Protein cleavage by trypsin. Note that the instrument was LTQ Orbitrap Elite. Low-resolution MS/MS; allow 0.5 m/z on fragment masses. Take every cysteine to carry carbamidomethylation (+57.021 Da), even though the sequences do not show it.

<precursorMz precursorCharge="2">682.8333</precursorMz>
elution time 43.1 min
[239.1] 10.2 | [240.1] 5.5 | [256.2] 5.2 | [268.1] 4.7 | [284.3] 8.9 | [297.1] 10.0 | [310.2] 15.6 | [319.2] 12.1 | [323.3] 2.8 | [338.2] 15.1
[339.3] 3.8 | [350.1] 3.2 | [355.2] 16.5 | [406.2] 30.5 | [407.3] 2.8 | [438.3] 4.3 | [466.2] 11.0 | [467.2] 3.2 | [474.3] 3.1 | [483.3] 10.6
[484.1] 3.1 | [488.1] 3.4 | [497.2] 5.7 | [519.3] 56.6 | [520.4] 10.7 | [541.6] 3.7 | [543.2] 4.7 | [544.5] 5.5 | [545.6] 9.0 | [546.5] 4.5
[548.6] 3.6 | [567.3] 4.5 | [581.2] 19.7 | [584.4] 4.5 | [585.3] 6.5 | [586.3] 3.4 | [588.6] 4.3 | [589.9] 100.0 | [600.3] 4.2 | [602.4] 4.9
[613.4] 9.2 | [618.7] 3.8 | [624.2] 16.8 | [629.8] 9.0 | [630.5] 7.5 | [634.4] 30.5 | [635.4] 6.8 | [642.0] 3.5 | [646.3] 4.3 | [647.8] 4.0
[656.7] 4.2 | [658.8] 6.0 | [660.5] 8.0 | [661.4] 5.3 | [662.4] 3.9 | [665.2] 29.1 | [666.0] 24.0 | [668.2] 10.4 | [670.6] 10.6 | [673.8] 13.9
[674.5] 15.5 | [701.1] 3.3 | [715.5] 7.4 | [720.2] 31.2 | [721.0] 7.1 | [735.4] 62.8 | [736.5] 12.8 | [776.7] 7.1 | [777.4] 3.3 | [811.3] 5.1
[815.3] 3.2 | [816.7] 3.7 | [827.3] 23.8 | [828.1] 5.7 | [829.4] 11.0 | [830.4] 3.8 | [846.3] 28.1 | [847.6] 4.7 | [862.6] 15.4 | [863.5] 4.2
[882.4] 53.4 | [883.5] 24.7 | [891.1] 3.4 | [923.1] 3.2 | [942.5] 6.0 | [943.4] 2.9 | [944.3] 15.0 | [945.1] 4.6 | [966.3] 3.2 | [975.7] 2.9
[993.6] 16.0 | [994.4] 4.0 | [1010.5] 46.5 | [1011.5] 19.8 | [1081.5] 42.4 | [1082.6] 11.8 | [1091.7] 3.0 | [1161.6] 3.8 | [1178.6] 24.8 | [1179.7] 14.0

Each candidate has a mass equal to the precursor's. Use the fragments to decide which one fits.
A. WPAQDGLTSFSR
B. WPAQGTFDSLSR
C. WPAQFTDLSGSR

C (WPAQFTDLSGSR). b and y ions matched to peaks: 9 for A, 9 for B and 16 for C.

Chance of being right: 99%
Matched peaks:
a(2) 256.2
b(2) 284.3
y(3) 319.2
b(3) 355.2
y(4) 406.2
y(4) 13C 407.3
b(4)-NH3 466.2
b(4)-NH3 13C 467.2
b(4) 483.3
b(4) 13C 484.1
y(5) 519.3
y(5) 13C 520.4
y(11)^2+ 589.9
a(5) 602.4
b(5)-NH3 613.4
y(6) 634.4
y(6) 13C 635.4
precursor-H2O^2+ 673.8
y(7) 735.4
y(7) 13C 736.5
b(7)-NH3 829.4
b(7)-NH3 13C 830.4
b(7) 846.3
y(8) 882.4
y(8) 13C 883.5
b(8)-NH3 942.5
b(8)-NH3 13C 943.4
y(9) 1010.5
y(9) 13C 1011.5
y(10) 1081.5
y(10) 13C 1082.6
y(11)-NH3 1161.6
y(11) 1178.6
y(11) 13C 1179.7